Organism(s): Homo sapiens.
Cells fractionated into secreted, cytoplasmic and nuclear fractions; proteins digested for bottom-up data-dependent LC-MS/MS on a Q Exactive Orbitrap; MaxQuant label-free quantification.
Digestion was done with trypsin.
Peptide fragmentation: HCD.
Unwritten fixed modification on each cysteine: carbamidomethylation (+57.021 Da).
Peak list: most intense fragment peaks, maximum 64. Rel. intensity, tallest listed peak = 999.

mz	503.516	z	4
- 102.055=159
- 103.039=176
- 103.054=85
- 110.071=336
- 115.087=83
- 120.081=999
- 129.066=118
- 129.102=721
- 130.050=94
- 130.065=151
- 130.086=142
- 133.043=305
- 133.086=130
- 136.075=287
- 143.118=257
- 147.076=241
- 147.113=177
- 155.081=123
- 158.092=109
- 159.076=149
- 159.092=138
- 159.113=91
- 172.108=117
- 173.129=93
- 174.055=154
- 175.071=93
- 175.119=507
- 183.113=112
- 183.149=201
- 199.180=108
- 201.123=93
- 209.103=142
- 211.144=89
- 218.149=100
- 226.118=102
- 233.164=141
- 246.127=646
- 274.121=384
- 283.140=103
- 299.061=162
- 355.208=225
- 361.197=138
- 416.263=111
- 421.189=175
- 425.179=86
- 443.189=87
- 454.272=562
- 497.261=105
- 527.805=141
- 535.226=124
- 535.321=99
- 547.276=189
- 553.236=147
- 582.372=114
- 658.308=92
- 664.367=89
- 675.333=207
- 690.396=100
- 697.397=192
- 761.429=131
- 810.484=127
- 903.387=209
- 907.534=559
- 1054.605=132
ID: SSGGPGAGLCLFPLDKVHAK
Assignment confidence: 99%
Mods: only the fixed ones | Chemical formula: C89H143N25O26S | Theoretical neutral mass: 2010.0357 Da | Explained intensity: 49% | Bond coverage: 12 of 19 | From protein: Plexin-B2 (PLXNB2, O15031) | Position in protein: 303-322 | Taxon: Homo sapiens | Observed mass: 2010.035 Da
Interpreted peaks: imm(H) 110.071 | imm(F) 120.081 | y1-H2O 129.102 | y1-NH3 130.086 | imm(C(cam)) 133.043 | a2 147.076 | y1 147.113 | b2 175.071 | y2-NH3 201.123 | y2 218.149 | internal-PGA 226.118 | internal-GPGA 283.140 | y3 355.208 | internal-CLF 421.189 | b6-H2O 425.179 | b6 443.189 | y4 454.272 | y9^2+ 527.805 | b8-H2O 553.236 | y5 582.372 | y11^2+ 664.367 | internal-PLDKVH 690.396 | y6 697.397 | y7 810.484 | y8 907.534 | y9 1054.605